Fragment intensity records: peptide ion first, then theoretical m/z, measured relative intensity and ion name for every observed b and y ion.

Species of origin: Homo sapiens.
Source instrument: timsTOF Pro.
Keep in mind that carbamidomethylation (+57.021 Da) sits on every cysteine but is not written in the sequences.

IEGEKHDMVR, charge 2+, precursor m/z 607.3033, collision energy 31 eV
    1039.488, 256 b9
    971.473, 363 y8
    785.409, 371 y6
    657.314, 206 y5
    520.255, 83 y4
    405.228, 429 y3
    243.134, 999 b2

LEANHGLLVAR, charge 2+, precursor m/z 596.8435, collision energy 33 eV
    1079.596, 61 y10
    1018.568, 47 b10
    950.553, 150 y9
    947.531, 99 b9
    879.516, 22 y8
    848.462, 103 b8
    765.473, 198 y7
    735.378, 90 b7
    628.414, 999 y6
    622.294, 52 b6
    571.393, 265 y5
    565.273, 128 b5
    458.309, 229 y4
    428.214, 132 b4
    345.224, 234 y3
    314.171, 141 b3
    246.156, 171 y2
    243.134, 103 b2

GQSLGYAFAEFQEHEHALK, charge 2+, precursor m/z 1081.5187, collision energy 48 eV
    1485.712, 184 y12
    1338.644, 169 y11
    1267.607, 353 y10
    1138.564, 184 y9
    1024.473, 630 b10
    991.496, 999 y8
    895.431, 184 b9
    824.394, 738 b8
    734.394, 338 y6
    677.325, 953 b7
    606.288, 876 b6
    597.336, 845 y5
    468.293, 169 y4
    443.225, 338 b5
    331.234, 860 y3
    260.197, 645 y2

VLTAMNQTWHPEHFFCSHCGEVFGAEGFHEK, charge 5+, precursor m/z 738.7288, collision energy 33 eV
    1254.528, 253 y21++
    1141.481, 734 y19++
    1120.542, 493 y10
    1072.951, 132 y18++
    1021.474, 626 y9
    874.405, 313 y8
    845.868, 662 y15++
    817.384, 289 y7
    802.352, 156 y14++
    746.347, 590 y6
    617.304, 662 y5
    511.241, 674 y9++
    437.706, 554 y8++
    413.214, 409 y3
    314.207, 999 b3

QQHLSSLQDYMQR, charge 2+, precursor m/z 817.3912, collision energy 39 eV
    1377.658, 310 y11
    1240.599, 97 y10
    1127.515, 116 y9
    1040.483, 213 y8
    953.451, 97 y7
    922.474, 495 b8
    840.367, 97 y6
    794.416, 252 b7
    712.308, 349 y5
    681.331, 213 b6
    597.281, 999 y4
    507.267, 291 b4
    434.218, 281 y3
    394.183, 398 b3
    303.178, 679 y2

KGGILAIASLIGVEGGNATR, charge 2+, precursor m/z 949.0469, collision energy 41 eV
    1244.659, 204 y13
    1193.762, 449 b13
    1173.622, 224 y12
    1086.590, 428 y11
    1037.672, 204 b11
    973.506, 204 y10
    860.422, 999 y9
    811.504, 958 b9
    803.401, 856 y8
    724.472, 449 b8
    653.434, 245 b7
    575.290, 204 y6
    540.350, 571 b6
    469.313, 469 b5
    356.229, 693 b4

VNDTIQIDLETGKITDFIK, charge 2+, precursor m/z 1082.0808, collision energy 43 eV
    1620.884, 189 y14
    1264.715, 773 y11
    1151.631, 886 y10
    1141.573, 659 b10
    1022.588, 396 y9
    1012.531, 716 b9
    921.540, 547 y8
    899.447, 679 b8
    864.519, 980 y7
    784.420, 942 b7
    736.424, 603 y6
    671.336, 999 b6
    623.340, 226 y5
    543.277, 452 b5
    430.193, 961 b4
    407.265, 189 y3
    329.146, 773 b3

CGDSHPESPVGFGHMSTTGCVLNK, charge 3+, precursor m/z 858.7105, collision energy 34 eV
    1110.528, 215 y10
    1100.946, 920 b21++
    1009.477, 588 y19++
    870.305, 725 b8
    633.339, 901 y5
    624.297, 999 y11++
    557.177, 940 b5
    473.308, 450 y4

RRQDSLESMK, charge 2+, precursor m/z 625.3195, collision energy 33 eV
    972.486, 159 b8
    937.430, 333 y8
    885.454, 888 b7
    809.371, 159 y7
    756.411, 539 b6
    694.344, 444 y6
    607.312, 159 y5
    556.295, 999 b4
    494.228, 809 y4
    365.185, 729 y3
    278.153, 587 y2

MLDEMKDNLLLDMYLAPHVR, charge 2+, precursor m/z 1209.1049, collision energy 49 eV
    1440.803, 859 y12
    1327.719, 421 y11
    1101.551, 193 y9
    1090.491, 579 b9
    977.407, 175 b8
    855.484, 999 y7
    692.420, 508 y6
    579.336, 193 y5
    508.299, 929 y4

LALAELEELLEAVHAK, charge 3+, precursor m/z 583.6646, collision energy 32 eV
    1251.694, 146 y11
    1138.610, 114 y10
    1009.568, 104 y9
    982.546, 291 b9
    880.525, 208 y8
    869.461, 333 b8
    818.451, 250 y15++
    782.933, 656 y14++
    767.441, 718 y7
    740.419, 219 b7
    726.391, 437 y13++
    690.872, 687 y12++
    654.357, 999 y6
    626.351, 624 y11++
    611.376, 759 b6
    525.314, 531 y5
    505.287, 312 y9++
    498.292, 354 b5
    454.277, 437 y4
    355.209, 593 y3
    298.213, 437 b3
    218.150, 458 y2

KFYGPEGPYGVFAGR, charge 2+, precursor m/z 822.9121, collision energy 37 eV
    1516.722, 670 y14
    1206.590, 136 y12
    1149.569, 261 y11
    1096.510, 409 b10
    1052.516, 250 y10
    923.473, 624 y9
    866.452, 954 y8
    779.372, 556 b7
    769.399, 250 y7
    722.351, 114 b6
    606.336, 409 y6
    593.308, 636 b5
    549.314, 556 y5
    496.255, 579 b4
    450.246, 272 y4
    439.234, 636 b3
    303.178, 477 y3
    276.171, 114 b2
    232.140, 999 y2